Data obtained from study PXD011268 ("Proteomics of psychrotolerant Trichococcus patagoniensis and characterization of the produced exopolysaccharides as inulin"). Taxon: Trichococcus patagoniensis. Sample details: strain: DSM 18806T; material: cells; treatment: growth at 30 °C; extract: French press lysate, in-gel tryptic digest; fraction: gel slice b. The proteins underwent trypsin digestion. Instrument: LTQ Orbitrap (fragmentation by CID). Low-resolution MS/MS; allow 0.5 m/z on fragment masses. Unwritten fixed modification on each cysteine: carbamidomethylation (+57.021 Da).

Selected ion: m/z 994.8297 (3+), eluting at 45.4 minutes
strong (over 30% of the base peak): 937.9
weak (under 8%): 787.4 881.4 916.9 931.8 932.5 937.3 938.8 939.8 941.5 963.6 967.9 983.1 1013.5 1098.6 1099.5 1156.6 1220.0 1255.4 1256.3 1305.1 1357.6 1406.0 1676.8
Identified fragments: y20 2+ = 1098.6 | y23 2+ +AQD = 1255.4 | y26 3+ +PGM[Oxidation] = 937.9 | b8 = 787.4
Suggested sequence: GNPGM[Oxidation]AQDGITLVDIAENDHQGLVQFVK (uncertain, 60%)
Measured neutral mass: 2981.467 Da